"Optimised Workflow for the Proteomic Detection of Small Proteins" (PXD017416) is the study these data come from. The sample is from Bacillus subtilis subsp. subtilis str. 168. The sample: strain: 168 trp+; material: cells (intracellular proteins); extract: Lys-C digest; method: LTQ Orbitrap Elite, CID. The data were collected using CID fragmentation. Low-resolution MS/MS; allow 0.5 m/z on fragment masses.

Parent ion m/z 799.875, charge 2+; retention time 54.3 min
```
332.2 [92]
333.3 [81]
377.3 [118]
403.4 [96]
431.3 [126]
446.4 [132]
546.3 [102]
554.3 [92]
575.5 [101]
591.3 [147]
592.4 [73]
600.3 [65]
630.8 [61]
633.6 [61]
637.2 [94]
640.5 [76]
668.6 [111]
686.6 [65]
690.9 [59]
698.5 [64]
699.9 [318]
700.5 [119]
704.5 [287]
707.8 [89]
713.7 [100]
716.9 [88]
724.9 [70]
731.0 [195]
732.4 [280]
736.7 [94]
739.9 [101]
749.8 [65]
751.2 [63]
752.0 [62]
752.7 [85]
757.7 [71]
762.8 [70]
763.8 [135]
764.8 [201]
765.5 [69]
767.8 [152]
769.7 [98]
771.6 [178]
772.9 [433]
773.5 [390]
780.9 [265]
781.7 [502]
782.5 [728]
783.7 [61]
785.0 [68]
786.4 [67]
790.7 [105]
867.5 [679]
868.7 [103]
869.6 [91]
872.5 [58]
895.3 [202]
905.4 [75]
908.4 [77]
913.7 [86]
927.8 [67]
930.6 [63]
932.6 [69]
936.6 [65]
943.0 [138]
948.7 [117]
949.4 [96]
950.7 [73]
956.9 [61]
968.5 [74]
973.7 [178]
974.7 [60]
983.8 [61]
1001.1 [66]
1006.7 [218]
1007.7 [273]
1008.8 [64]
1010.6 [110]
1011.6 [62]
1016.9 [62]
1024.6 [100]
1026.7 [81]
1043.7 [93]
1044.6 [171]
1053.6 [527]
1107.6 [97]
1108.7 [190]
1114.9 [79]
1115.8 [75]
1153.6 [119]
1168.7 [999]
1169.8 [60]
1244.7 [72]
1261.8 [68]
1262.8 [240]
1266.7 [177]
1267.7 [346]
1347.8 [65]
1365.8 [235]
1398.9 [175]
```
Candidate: AEMVDWYEELVSK
Match confidence: 99%
Mods: none
Calculated monoisotopic mass: 1597.7334 Da
Bonds covered: 10 of 12
From protein: Enolase (eno, P37869)
Position in protein: 268-280
Specificity: one end was not made by the enzyme
Stretches of unproven order: A1-E2, S12-K13
Fragment assignments:
- 332.2: b3+
- 403.4: a4+
- 431.3: b4+
- 446.4: y4+
- 546.3: b5+
- 575.5: y5+
- 686.6: y6-H2O+
- 699.9: y11++
- 704.5: y6+
- 732.4: b6+
- 867.5: y7+
- 868.7: y7+ 13C
- 1024.6: b8+
- 1053.6: y8+
- 1153.6: b9+
- 1168.7: y9+
- 1169.8: y9+ 13C
- 1266.7: b10+
- 1267.7: y10+
- 1347.8: b11-H2O+
- 1365.8: b11+
- 1398.9: y11+